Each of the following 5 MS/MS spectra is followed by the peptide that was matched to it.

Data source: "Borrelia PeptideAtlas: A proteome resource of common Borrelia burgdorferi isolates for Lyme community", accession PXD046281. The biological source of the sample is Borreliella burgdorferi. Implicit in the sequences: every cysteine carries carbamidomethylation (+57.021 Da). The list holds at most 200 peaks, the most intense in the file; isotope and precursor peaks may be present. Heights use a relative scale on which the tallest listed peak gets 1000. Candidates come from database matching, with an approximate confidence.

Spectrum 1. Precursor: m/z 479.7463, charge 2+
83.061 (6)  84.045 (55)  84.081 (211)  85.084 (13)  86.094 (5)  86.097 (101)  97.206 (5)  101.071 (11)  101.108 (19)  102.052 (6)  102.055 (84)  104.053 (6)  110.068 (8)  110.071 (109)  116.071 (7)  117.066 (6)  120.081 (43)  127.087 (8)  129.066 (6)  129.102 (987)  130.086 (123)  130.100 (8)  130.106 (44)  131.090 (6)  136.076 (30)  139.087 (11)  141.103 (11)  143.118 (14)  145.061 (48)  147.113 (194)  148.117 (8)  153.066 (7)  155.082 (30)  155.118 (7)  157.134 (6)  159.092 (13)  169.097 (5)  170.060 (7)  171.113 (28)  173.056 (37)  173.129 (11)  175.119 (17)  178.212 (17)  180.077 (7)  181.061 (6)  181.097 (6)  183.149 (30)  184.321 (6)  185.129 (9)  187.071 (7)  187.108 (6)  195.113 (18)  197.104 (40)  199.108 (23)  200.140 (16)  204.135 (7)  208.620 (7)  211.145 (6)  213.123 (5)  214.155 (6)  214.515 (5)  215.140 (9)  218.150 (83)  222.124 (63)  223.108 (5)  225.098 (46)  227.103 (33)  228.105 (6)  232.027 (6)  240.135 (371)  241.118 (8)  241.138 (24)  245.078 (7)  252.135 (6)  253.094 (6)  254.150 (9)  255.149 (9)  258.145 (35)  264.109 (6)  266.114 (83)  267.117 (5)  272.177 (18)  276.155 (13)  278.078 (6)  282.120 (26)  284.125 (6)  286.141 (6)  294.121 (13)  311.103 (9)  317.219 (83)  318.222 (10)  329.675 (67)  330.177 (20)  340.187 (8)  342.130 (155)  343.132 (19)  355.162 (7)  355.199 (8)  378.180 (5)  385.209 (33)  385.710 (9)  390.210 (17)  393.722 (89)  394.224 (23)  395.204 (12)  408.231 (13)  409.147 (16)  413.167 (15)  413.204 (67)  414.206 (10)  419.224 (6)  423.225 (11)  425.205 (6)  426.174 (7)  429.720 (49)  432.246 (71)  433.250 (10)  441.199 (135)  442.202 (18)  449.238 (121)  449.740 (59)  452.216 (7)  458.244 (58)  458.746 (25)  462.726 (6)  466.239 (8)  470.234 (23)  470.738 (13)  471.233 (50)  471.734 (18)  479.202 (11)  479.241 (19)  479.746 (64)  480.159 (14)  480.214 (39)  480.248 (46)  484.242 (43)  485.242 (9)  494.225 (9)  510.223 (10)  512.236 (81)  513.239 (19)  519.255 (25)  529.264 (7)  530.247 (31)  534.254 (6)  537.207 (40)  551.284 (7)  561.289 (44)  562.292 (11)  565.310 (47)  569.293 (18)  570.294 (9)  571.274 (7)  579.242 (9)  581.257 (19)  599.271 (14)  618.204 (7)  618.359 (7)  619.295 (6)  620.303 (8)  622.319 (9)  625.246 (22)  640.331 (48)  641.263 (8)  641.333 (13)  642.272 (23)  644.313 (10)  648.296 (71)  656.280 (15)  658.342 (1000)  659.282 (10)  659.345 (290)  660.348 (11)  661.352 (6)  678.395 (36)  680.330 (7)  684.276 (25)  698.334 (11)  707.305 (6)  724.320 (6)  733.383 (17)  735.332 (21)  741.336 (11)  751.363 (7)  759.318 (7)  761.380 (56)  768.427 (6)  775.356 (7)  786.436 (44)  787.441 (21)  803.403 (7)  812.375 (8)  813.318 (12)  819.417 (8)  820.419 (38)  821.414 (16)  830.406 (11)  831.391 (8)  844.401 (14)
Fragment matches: 147.113 [y(1)+], 218.150 [y(2)+], 317.219 [y(3)+], 432.246 [y(4)+], 561.289 [y(5)+], 658.342 [y(6)+], 329.675 [y(6)++], 786.436 [y(7)+], 393.722 [y(7)++], 129.102 [y(1)-H2O+], 130.086 [y(1)-NH3+], 200.140 [y(2)-H2O+], 640.331 [y(6)-H2O+], 768.427 [y(7)-H2O+], 385.209 [y(7)-NH3++], 286.141 [internal DVA], 342.130 [internal PED], 355.199 [internal KPE], 441.199 [internal PEDV], 512.236 [internal PEDVA], 84.045 [Imm-E-H2O], 84.081 [Imm-K-NH3], 101.108 [Imm-K], 102.055 [Imm-E], 85.084 [Imm-K-NH3 M+1], 130.106 [y(1)-H2O+ M+1], 131.090 [y(1)-NH3+ M+1], 148.117 [y(1)+ M+1], 318.222 [y(3)+ M+1], 330.177 [y(6)++ M+1], 343.132 [internal PED M+1], 385.710 [y(7)-NH3++ M+1], 394.224 [y(7)++ M+1], 433.250 [y(4)+ M+1], 442.202 [internal PEDV M+1], 513.239 [internal PEDVA M+1], 562.292 [y(5)+ M+1], 641.333 [y(6)-H2O+ M+1], 659.345 [y(6)+ M+1], 660.348 [y(6)+ M+2], 661.352 [y(6)+ M+3], 787.441 [y(7)+ M+1]
What it could be: {"[Acetyl]-EKPEDVAK with an M+1 precursor": 0.90}
Elemental formula: C41H68N10O16
Intensity explained: 56%
Bonds covered: 7 of 7

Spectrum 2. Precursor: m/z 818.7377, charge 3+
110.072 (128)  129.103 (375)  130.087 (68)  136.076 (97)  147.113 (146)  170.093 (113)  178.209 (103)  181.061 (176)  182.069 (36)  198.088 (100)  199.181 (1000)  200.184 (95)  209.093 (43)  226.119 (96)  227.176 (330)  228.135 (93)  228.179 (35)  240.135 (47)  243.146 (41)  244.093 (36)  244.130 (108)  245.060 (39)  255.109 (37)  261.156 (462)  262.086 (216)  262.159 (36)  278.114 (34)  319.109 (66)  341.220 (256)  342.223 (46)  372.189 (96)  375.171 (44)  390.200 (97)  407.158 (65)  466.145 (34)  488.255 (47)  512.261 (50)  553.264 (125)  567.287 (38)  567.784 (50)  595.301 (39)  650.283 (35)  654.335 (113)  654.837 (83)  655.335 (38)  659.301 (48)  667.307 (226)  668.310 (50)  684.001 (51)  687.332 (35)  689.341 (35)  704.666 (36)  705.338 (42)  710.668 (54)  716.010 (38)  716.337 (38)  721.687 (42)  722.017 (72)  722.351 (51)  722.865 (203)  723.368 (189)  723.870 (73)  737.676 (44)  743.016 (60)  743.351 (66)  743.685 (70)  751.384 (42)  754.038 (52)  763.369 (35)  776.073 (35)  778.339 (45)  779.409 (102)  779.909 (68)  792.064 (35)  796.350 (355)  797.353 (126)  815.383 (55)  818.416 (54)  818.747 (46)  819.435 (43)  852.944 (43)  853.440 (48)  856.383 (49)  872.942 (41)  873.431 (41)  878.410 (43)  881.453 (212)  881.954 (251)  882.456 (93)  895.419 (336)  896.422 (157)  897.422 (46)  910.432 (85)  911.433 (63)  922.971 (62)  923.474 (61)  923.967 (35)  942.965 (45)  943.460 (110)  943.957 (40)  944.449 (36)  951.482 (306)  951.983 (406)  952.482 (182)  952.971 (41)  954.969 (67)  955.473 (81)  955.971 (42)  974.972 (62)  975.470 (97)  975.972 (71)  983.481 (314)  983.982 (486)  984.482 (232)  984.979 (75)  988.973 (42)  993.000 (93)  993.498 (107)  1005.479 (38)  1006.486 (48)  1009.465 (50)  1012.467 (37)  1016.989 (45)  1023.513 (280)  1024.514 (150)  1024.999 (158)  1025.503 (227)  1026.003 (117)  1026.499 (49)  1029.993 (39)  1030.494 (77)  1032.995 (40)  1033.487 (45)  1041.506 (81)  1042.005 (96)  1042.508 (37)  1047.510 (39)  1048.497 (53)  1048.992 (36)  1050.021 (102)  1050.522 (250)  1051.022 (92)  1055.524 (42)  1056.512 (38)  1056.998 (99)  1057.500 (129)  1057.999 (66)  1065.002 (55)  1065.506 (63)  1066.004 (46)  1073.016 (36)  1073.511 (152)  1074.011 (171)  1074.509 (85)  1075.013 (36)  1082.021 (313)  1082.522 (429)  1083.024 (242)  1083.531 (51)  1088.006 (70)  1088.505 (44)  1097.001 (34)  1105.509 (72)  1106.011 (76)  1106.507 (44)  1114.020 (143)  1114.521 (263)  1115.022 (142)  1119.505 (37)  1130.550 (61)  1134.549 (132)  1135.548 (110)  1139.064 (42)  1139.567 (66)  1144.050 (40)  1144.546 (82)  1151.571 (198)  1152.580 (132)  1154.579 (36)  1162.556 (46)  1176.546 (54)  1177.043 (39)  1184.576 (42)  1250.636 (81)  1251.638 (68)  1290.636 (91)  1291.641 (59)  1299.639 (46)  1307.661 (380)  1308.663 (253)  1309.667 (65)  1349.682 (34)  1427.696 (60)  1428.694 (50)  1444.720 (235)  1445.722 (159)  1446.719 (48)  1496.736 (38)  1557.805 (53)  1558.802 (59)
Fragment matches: 147.113 [y(1)+], 261.156 [y(2)+], 390.200 [y(3)+], 553.264 [y(4)+], 667.307 [y(5)+], 796.350 [y(6)+], 895.419 [y(7)+], 1023.513 [y(8)+], 512.261 [y(8)++], 1151.571 [y(9)+], 1250.636 [y(10)+], 1307.661 [y(11)+], 654.335 [y(11)++], 1444.720 [y(12)+], 722.865 [y(12)++], 1557.805 [y(13)+], 779.409 [y(13)++], 852.944 [y(14)++], 881.453 [y(15)++], 954.969 [y(16)++], 983.481 [y(17)++], 1056.998 [y(18)++], 1114.020 [y(19)++], 743.016 [y(19)+++], 227.176 [b(2)+], 341.220 [b(3)+], 488.255 [b(4)+], 1558.802 [b(14)+], 129.103 [y(1)-H2O+], 130.087 [y(1)-NH3+], 243.146 [y(2)-H2O+], 244.130 [y(2)-NH3+], 372.189 [y(3)-H2O+], 650.283 [y(5)-NH3+], 778.339 [y(6)-H2O+], 1006.486 [y(8)-NH3+], 1134.549 [y(9)-NH3+], 567.287 [y(9)-H2O++], 1290.636 [y(11)-NH3+], 1427.696 [y(12)-NH3+], 872.942 [y(15)-NH3++], 922.971 [y(16)-CH4SO++], 951.482 [y(17)-CH4SO++], 974.972 [y(17)-NH3++], 1024.999 [y(18)-CH4SO++], 1082.021 [y(19)-CH4SO++], 1105.509 [y(19)-NH3++], 1139.567 [b(11)-CH4SO+], 199.181 [a(2)+], 818.416 [prec+++], 228.135 [internal LN], 244.093 [internal EN], 262.086 [internal NM[Oxidation]], 278.114 [internal NY], 319.109 [internal NM[Oxidation]G], 375.171 [internal LNM[Oxidation]], 407.158 [internal ENY], 466.145 [internal NM[Oxidation]GM[Oxidation]], 110.072 [Imm-H], 136.076 [Imm-Y], 200.184 [a(2)+ M+1], 228.179 [b(2)+ M+1], 262.159 [y(2)+ M+1], 342.223 [b(3)+ M+1], 567.784 [y(9)-H2O++ M+1], 654.837 [y(11)++ M+1], 655.335 [y(11)++ M+2], 668.310 [y(5)+ M+1], 723.368 [y(12)++ M+1], 723.870 [y(12)++ M+2], 743.351 [y(19)+++ M+1], 743.685 [y(19)+++ M+2], 779.909 [y(13)++ M+1], 797.353 [y(6)+ M+1], 818.747 [prec+++ M+1], 853.440 [y(14)++ M+1], 873.431 [y(15)-NH3++ M+1], 881.954 [y(15)++ M+1], 882.456 [y(15)++ M+2], 896.422 [y(7)+ M+1], 897.422 [y(7)+ M+2], 923.474 [y(16)-CH4SO++ M+1], 923.967 [y(16)-CH4SO++ M+2], 951.983 [y(17)-CH4SO++ M+1], 952.482 [y(17)-CH4SO++ M+2], 952.971 [y(17)-CH4SO++ M+3], 955.473 [y(16)++ M+1], 955.971 [y(16)++ M+2], 975.470 [y(17)-NH3++ M+1], 975.972 [y(17)-NH3++ M+2], 983.982 [y(17)++ M+1], 984.482 [y(17)++ M+2], 984.979 [y(17)++ M+3], 1024.514 [y(8)+ M+1], 1025.503 [y(18)-CH4SO++ M+1], 1026.003 [y(18)-CH4SO++ M+2], 1026.499 [y(18)-CH4SO++ M+3], 1057.500 [y(18)++ M+1], 1057.999 [y(18)++ M+2], 1082.522 [y(19)-CH4SO++ M+1], 1083.024 [y(19)-CH4SO++ M+2], 1083.531 [y(19)-CH4SO++ M+3], 1106.011 [y(19)-NH3++ M+1], 1106.507 [y(19)-NH3++ M+2], 1114.521 [y(19)++ M+1], 1115.022 [y(19)++ M+2], 1135.548 [y(9)-NH3+ M+1], 1152.580 [y(9)+ M+1], 1251.638 [y(10)+ M+1], 1291.641 [y(11)-NH3+ M+1], 1308.663 [y(11)+ M+1], 1309.667 [y(11)+ M+2], 1428.694 [y(12)-NH3+ M+1], 1445.722 [y(12)+ M+1], 1446.719 [y(12)+ M+2]
What it could be: {"LLNM[Oxidation]GM[Oxidation]GFLHGVQKVENYENK with an M+1 precursor": 0.99}
Elemental formula: C107H169N29O33S2
Intensity explained: 76%
Bonds covered: 19 of 20

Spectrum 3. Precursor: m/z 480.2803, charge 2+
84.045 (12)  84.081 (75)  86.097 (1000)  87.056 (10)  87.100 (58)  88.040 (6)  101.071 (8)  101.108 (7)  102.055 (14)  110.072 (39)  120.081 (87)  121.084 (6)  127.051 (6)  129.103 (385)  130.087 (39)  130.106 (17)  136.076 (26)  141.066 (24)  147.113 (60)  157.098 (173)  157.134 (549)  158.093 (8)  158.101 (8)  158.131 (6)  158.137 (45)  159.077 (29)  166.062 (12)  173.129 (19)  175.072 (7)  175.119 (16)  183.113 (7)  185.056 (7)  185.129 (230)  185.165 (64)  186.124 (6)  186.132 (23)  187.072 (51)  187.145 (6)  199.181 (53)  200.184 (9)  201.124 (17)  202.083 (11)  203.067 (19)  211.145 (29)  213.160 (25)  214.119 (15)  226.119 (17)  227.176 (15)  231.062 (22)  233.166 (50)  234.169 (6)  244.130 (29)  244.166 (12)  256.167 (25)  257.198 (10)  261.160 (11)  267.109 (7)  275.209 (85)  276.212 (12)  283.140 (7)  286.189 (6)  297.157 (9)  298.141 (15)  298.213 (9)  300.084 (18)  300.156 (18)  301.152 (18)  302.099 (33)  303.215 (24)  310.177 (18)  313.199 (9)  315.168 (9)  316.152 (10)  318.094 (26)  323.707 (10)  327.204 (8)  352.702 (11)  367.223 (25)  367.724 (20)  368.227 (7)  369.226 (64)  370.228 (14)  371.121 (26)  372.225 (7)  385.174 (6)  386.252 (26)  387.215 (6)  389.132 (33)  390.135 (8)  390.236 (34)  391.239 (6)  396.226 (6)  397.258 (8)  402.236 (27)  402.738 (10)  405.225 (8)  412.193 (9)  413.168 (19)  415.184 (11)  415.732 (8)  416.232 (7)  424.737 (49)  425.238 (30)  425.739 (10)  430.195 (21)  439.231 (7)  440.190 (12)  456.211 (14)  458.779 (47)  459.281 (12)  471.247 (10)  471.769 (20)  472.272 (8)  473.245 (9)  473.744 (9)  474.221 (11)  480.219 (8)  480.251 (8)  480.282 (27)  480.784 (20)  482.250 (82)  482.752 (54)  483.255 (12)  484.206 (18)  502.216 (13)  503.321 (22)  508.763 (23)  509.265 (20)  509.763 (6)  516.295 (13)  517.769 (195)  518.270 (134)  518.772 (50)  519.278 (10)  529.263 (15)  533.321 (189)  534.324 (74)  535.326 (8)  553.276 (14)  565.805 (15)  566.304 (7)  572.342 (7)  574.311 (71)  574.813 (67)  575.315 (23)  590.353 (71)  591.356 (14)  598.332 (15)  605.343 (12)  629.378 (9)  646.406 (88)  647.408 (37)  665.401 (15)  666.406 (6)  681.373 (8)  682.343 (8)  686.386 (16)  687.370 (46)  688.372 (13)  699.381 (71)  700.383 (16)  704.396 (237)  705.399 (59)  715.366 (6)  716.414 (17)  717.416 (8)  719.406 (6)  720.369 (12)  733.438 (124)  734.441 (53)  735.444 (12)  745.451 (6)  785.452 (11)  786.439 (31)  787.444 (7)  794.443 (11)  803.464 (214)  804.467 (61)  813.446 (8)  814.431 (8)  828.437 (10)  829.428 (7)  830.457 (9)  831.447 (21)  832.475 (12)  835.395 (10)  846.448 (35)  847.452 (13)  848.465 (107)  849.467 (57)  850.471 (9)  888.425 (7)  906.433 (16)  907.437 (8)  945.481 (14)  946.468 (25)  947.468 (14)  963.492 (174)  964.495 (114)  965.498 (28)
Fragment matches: 147.113 [y(1)+], 275.209 [y(2)+], 390.236 [y(3)+], 503.321 [y(4)+], 590.353 [y(5)+], 704.396 [y(6)+], 352.702 [y(6)++], 803.464 [y(7)+], 402.236 [y(7)++], 129.103 [y(1)-H2O+], 130.087 [y(1)-NH3+], 257.198 [y(2)-H2O+], 372.225 [y(3)-H2O+], 572.342 [y(5)-H2O+], 686.386 [y(6)-H2O+], 687.370 [y(6)-NH3+], 785.452 [y(7)-H2O+], 786.439 [y(7)-NH3+], 794.443 [b(7)-H2O+], 227.176 [a(2)+], 283.140 [internal VNS-H2O], 297.157 [internal NSI-H2O], 298.141 [internal SID-H2O], 301.152 [internal VNS], 315.168 [internal NSI], 316.152 [internal SID], 430.195 [internal NSID], 84.081 [Imm-K-NH3], 86.097 [Imm-L/I], 87.056 [Imm-N], 88.040 [Imm-D], 101.108 [Imm-K], 87.100 [Imm-L/I M+1], 130.106 [y(1)-H2O+ M+1], 276.212 [y(2)+ M+1], 391.239 [y(3)+ M+1], 402.738 [y(7)++ M+1], 591.356 [y(5)+ M+1], 688.372 [y(6)-NH3+ M+1], 705.399 [y(6)+ M+1], 787.444 [y(7)-NH3+ M+1], 804.467 [y(7)+ M+1]
What it could be: {"[Acetyl]-IVNSIDKK with an M+1 precursor": 0.90}
Elemental formula: C42H75N11O14
Intensity explained: 36%
Bonds covered: 7 of 7

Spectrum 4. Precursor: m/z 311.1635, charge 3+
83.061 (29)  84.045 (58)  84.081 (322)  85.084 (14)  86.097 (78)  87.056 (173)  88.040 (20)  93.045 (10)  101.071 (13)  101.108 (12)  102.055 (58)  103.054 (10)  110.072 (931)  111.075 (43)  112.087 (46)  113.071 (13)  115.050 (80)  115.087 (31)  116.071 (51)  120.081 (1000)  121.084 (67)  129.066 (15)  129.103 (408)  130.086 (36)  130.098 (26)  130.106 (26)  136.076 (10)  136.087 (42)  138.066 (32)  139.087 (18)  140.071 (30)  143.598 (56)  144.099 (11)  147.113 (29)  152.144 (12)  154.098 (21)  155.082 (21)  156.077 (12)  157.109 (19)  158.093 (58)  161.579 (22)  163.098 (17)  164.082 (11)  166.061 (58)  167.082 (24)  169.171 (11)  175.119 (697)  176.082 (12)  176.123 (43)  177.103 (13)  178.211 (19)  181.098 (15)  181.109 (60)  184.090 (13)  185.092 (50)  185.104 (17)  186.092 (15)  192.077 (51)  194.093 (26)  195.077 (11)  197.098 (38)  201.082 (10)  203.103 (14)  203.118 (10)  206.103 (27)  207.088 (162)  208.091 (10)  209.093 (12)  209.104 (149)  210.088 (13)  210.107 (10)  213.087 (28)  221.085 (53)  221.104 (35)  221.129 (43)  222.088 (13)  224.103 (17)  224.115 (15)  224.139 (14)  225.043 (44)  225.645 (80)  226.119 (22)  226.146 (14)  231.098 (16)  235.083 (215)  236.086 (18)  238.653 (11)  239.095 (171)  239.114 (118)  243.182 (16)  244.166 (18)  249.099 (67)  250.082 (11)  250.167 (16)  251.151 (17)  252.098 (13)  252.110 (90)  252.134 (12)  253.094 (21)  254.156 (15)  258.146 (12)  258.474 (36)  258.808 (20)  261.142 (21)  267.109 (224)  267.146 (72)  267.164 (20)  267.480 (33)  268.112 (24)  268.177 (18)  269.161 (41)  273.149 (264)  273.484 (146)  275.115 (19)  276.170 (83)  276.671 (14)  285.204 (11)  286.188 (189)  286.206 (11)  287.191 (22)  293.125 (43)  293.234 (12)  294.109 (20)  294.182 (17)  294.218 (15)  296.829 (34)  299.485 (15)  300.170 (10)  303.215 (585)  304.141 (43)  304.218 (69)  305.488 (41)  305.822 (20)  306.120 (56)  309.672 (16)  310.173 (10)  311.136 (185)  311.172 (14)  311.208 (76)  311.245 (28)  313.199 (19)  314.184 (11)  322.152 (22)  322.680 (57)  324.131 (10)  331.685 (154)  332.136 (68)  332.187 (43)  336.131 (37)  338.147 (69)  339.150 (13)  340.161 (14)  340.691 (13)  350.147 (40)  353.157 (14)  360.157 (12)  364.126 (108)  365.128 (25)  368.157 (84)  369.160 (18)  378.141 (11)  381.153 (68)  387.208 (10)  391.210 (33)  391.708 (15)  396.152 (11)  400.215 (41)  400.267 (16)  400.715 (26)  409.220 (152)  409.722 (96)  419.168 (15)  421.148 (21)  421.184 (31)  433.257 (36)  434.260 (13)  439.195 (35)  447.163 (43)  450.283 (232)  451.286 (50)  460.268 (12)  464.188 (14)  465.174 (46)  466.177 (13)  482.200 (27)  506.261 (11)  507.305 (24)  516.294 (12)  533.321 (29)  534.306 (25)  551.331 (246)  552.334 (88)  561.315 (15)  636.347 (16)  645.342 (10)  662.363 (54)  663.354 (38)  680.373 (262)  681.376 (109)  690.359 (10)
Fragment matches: 175.119 [y(1)+], 303.215 [y(2)+], 450.283 [y(3)+], 225.645 [y(3)++], 551.331 [y(4)+], 276.170 [y(4)++], 680.373 [y(5)+], 340.691 [y(5)++], 409.220 [y(6)++], 273.149 [y(6)+++], 157.109 [y(1)-H2O+], 158.093 [y(1)-NH3+], 285.204 [y(2)-H2O+], 286.188 [y(2)-NH3+], 143.598 [y(2)-NH3++], 433.257 [y(3)-NH3+], 533.321 [y(4)-H2O+], 534.306 [y(4)-NH3+], 267.164 [y(4)-H2O++], 662.363 [y(5)-H2O+], 663.354 [y(5)-NH3+], 331.685 [y(5)-H2O++], 400.215 [y(6)-H2O++], 203.103 [internal ET-CO], 213.087 [internal ET-H2O], 231.098 [internal ET], 239.114 [internal HE-CO], 249.099 [internal HE-H2O], 267.109 [internal HE], 350.147 [internal HET-H2O], 368.157 [internal HET], 506.261 [internal ETFK], 84.045 [Imm-E-H2O], 84.081 [Imm-K-NH3], 101.108 [Imm-K], 102.055 [Imm-E], 110.072 [Imm-H], 112.087 [Imm-R-NH3], 120.081 [Imm-F], 85.084 [Imm-K-NH3 M+1], 111.075 [Imm-H M+1], 121.084 [Imm-F M+1], 144.099 [y(2)-NH3++ M+1], 176.123 [y(1)+ M+1], 226.146 [y(3)++ M+1], 273.484 [y(6)+++ M+1], 276.671 [y(4)++ M+1], 287.191 [y(2)-NH3+ M+1], 304.218 [y(2)+ M+1], 332.187 [y(5)-H2O++ M+1], 369.160 [internal HET M+1], 400.715 [y(6)-H2O++ M+1], 409.722 [y(6)++ M+1], 434.260 [y(3)-NH3+ M+1], 451.286 [y(3)+ M+1], 552.334 [y(4)+ M+1], 681.376 [y(5)+ M+1]
What it could be: {"[Acetyl]-AHETFKR with an M+1 precursor": 0.90}
Elemental formula: C41H63N13O12
Intensity explained: 59%
Bonds covered: 6 of 6

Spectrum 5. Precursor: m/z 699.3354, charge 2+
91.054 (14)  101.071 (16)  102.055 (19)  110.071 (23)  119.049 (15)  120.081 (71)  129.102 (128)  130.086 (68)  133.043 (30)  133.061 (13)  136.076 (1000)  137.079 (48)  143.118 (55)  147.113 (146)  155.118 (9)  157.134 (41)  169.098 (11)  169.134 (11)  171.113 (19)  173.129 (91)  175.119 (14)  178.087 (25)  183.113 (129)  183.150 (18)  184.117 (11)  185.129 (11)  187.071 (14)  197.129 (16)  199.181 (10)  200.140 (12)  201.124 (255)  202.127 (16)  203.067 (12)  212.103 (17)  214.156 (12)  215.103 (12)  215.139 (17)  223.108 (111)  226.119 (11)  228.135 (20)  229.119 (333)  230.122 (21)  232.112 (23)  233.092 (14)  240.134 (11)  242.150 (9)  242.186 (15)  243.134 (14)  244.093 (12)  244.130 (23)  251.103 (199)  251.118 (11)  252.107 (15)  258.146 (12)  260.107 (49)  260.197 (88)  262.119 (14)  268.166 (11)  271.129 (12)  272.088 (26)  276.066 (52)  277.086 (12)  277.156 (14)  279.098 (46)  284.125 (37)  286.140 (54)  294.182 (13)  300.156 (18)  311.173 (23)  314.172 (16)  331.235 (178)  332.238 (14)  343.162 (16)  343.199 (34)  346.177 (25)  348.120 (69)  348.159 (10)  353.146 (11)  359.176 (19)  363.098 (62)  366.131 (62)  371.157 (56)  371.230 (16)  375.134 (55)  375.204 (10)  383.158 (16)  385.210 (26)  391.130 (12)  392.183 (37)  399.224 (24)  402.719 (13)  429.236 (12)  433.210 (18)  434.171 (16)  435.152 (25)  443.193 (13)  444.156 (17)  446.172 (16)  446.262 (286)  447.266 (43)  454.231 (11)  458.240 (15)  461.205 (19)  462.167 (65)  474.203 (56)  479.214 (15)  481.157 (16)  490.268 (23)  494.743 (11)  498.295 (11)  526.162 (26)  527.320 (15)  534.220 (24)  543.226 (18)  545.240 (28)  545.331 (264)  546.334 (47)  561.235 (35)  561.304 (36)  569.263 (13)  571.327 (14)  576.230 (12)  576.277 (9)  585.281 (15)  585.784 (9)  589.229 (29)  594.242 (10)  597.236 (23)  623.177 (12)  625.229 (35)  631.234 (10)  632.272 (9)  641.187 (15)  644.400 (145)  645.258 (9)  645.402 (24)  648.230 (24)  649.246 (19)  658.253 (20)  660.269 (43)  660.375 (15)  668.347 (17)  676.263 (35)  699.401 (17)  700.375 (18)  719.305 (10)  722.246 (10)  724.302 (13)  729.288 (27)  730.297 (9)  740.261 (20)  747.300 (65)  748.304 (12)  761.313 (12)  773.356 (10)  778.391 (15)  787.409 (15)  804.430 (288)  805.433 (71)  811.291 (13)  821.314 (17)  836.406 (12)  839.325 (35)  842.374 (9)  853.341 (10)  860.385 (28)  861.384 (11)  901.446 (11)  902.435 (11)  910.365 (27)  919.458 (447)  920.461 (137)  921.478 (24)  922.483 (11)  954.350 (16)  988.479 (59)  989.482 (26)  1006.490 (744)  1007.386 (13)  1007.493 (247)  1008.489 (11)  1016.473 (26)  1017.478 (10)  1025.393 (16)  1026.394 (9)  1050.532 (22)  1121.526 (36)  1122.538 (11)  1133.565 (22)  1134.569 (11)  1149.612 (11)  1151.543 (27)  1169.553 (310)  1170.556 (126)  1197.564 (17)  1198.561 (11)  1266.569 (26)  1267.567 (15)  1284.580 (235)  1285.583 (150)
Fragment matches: 147.113 [y(1)+], 260.197 [y(2)+], 331.235 [y(3)+], 446.262 [y(4)+], 545.331 [y(5)+], 644.400 [y(6)+], 804.430 [y(7)+], 402.719 [y(7)++], 919.458 [y(8)+], 1006.490 [y(9)+], 1169.553 [y(10)+], 585.281 [y(10)++], 1284.580 [y(11)+], 229.119 [b(2)+], 392.183 [b(3)+], 479.214 [b(4)+], 594.242 [b(5)+], 853.341 [b(7)+], 129.102 [y(1)-H2O+], 130.086 [y(1)-NH3+], 242.186 [y(2)-H2O+], 429.236 [y(4)-NH3+], 527.320 [y(5)-H2O+], 787.409 [y(7)-NH3+], 901.446 [y(8)-H2O+], 902.435 [y(8)-NH3+], 988.479 [y(9)-H2O+], 494.743 [y(9)-H2O++], 1151.543 [y(10)-H2O+], 576.277 [y(10)-H2O++], 1266.569 [y(11)-H2O+], 461.205 [b(4)-H2O+], 576.230 [b(5)-H2O+], 201.124 [a(2)+], 157.134 [internal AL-CO], 185.129 [internal AL], 187.071 [internal DA], 203.067 [internal SD], 215.103 [internal VD], 223.108 [internal YS-CO], 232.112 [internal CV-CO], 233.092 [internal YS-H2O], 251.103 [internal YS], 260.107 [internal CV], 276.066 [internal DC], 279.098 [internal DY], 286.140 [internal VDA], 300.156 [internal DAL], 314.172 [internal VVD], 348.120 [internal DYS-H2O], 359.176 [internal CVV], 363.098 [internal SDC], 366.131 [internal DYS], 375.134 [internal DCV], 385.210 [internal VVDA], 399.224 [internal VDAL], 462.167 [internal SDCV], 474.203 [internal DCVV], 481.157 [internal DYSD], 526.162 [internal YSDC], 133.043 [Imm-C(cam)], 136.076 [Imm-Y], 137.079 [Imm-Y M+1], 202.127 [a(2)+ M+1], 230.122 [b(2)+ M+1], 252.107 [internal YS M+1], 332.238 [y(3)+ M+1], 447.266 [y(4)+ M+1], 546.334 [y(5)+ M+1], 585.784 [y(10)++ M+1], 645.402 [y(6)+ M+1], 805.433 [y(7)+ M+1], 920.461 [y(8)+ M+1], 921.478 [y(8)+ M+2], 922.483 [y(8)+ M+3], 989.482 [y(9)-H2O+ M+1], 1007.493 [y(9)+ M+1], 1008.489 [y(9)+ M+2], 1170.556 [y(10)+ M+1], 1267.567 [y(11)-H2O+ M+1], 1285.583 [y(11)+ M+1]
What it could be: {"LDYSDCVVDALK": 0.99}
Elemental formula: C60H96N14O22S
Error: +1.3 ppm
Intensity explained: 76%
Bonds covered: 11 of 11